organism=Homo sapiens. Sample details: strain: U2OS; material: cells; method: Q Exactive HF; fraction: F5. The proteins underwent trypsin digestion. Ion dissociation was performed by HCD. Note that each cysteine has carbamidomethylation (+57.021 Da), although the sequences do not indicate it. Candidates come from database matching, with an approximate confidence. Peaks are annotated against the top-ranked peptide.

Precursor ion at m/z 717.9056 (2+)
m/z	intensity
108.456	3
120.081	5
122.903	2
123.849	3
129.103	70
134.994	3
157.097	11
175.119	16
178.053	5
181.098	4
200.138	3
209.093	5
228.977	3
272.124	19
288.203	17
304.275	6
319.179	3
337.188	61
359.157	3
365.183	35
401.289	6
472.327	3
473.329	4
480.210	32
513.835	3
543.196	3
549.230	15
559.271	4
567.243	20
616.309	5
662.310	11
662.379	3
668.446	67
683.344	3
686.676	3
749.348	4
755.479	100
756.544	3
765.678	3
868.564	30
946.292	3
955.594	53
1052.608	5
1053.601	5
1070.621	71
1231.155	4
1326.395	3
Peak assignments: [(175.119, "y1 +R"), (288.203, "y2 +L"), (401.289, "y3 +L"), (472.327, "y4 +A"), (668.446, "y6 +PV"), (755.479, "y7 +S"), (868.564, "y8 +L"), (955.594, "y9 +S"), (1070.621, "y10 +D"), (209.093, "b2 +(pyro)-QP"), (365.183, "b4 +GV"), (480.210, "b5 +D"), (567.243, "b6 +S"), (1052.608, "y10-H2O"), (1053.601, "y10-NH3"), (549.230, "b6-H2O"), (662.310, "b7-H2O"), (749.348, "b8-H2O"), (181.098, "a2"), (337.188, "a4"), (129.103, "int. GV-CO"), (157.097, "int. GV"), (272.124, "int. GVD"), (359.157, "int. GVDS")]
Assignment: (pyro)-QPGVDSLSPVALLR (99%)
Chemical formula: C64H107N17O20; Precursor error: +6.1 ppm; Backbone bonds with an ion: 10 of 13; Protein match: Zinc finger MYM-type protein 5 (ZMYM5, Q9UJ78); Protein positions: 211-224; Organism: Homo sapiens; Stretches of unproven order: Q1-P2, G3-V4, P9-V10